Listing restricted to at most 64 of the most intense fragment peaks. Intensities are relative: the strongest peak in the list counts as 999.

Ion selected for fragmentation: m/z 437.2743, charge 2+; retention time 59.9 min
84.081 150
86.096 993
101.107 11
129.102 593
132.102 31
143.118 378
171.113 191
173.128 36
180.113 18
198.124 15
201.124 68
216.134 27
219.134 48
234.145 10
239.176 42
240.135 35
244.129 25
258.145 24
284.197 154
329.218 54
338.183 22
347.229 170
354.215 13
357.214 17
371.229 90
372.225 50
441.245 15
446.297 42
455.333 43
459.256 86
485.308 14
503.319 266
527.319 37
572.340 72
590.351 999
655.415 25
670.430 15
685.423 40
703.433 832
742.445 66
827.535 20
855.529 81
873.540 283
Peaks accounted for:
immonium K-NH3: 84.081
immonium L/I: 86.096
immonium K: 101.107
y1: 132.102
a2: 143.118
b2: 171.113
internal-KS-H2O: 198.124
y2-H2O: 201.124
internal-KS: 216.134
y2: 219.134
internal-ISG-H2O: 240.135
internal-SGV: 244.129
internal-ISG: 258.145
b3: 284.197
y3-H2O: 329.218
y3: 347.229
internal-ISGV: 357.214
b4: 371.229
internal-SGVK: 372.225
y4: 446.297
y5-H2O: 485.308
y5: 503.319
b6: 527.319
y6-H2O: 572.340
y6: 590.351
b7: 655.415
y7-H2O: 685.423
y7: 703.433
b8: 742.445
precursor: 873.540
Plausible peptides:
1. GLISGVKSL (confidence 0.99)
Mods: none; Molecular formula: C39H72N10O12; Calculated mass: 872.5331 Da; Precursor error: +1.1 ppm; Share of listed intensity explained: 84%; Bond coverage: 7 of 8; Neutral mass: 872.534 Da; Order taken from the database: G1-L2

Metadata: The sample analysed here came from Homo sapiens. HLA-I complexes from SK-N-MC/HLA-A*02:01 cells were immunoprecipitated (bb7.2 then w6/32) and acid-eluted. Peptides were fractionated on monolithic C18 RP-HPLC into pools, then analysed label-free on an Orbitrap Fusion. Sample details: run type: fraction series; strain: SK-N-MC expressing HLA-A*02:01; material: cells; health: Ewing sarcoma; treatment: untreated; extract: HLA class I peptides (bb7.2 immunoprecipitation); fraction: 2. Peptides analyzed as is, no protease digest. Analysis was carried out on Orbitrap Fusion.